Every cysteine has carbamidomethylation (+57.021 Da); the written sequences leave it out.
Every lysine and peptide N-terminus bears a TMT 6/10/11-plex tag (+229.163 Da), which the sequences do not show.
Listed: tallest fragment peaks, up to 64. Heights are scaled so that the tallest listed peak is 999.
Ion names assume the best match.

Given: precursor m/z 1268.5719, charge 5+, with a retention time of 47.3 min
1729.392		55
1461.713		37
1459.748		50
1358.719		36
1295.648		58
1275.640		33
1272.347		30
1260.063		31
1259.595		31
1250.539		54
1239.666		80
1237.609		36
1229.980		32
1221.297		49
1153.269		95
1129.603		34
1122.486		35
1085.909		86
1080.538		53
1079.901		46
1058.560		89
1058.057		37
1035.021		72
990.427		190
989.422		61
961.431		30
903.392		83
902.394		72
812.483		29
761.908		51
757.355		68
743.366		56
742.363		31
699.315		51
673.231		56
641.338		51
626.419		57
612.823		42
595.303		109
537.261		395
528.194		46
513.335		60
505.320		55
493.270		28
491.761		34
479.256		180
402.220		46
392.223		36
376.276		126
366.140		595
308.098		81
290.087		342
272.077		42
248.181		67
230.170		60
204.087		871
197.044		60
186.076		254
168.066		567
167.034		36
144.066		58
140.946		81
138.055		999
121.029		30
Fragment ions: no assignments
Peptide: unknown

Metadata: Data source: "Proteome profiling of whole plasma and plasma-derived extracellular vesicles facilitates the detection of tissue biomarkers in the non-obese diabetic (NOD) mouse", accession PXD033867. The sample was sourced from Mus musculus. Plasma from pre-diabetic NOD mice (a type 1 diabetes model) was profiled as whole depleted plasma and as plasma-derived extracellular vesicle fractions. The aim was to test whether parallel analysis increases proteome depth and helps find tissue-enriched proteins. Conditions of this sample: strain: NOD; fraction: HiRIEF fraction 02. The protease here was trypsin. Fragmentation was carried out by HCD, with Q Exactive HF as the instrument.